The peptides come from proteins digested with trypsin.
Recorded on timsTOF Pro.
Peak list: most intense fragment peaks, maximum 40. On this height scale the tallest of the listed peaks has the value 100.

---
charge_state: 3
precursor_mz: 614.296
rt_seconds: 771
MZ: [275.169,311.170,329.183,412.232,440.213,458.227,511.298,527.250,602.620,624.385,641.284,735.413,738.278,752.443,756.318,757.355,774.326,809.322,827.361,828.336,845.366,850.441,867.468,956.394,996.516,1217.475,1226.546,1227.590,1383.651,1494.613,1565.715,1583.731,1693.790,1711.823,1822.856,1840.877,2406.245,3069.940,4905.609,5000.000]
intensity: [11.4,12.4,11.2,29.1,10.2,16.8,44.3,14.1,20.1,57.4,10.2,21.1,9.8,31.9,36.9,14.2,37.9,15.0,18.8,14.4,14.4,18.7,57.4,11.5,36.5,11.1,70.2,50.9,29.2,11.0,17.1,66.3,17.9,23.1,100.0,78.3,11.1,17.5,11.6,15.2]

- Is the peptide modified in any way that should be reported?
  Nope.

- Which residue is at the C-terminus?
  K (lysine).

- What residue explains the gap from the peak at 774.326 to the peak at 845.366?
  Observed 71.040, residue mass 71.037, matched to alanine (A).

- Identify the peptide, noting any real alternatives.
  EKAESNDAEDQIVHQK
Certainty: 99%
Competing matches: n/a

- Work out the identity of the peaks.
  275.169 y2, 311.170 b3-H2O, 329.183 b3, 412.232 y3, 440.213 b4-H2O, 458.227 b4, 511.298 y4, 527.250 b5-H2O, 624.385 y5, 641.284 b6-H2O, 735.413 y6-NH3, 752.443 y6, 756.318 b7-H2O, 774.326 b7, 827.361 b8-H2O, 828.336 b8-NH3, 845.366 b8, 850.441 y7-NH3, 867.468 y7, 956.394 b9-H2O, 996.516 y8, 1217.475 b11, 1383.651 y12, 1565.715 y14-H2O, 1583.731 y14, 1693.790 y15-H2O, 1711.823 y15, 1840.877 parent

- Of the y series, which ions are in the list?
  y2, y3, y4, y5, y6, y7, y8, y12, y14 and y15.

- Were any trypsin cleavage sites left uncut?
  The peptide has 1, after K2.

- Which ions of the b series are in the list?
  b3, b4, b7, b8 and b11.

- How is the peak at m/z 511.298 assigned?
  The peak at m/z 511.298 comes from y4, that is, the last 4 residues (VHQK), charge 1+.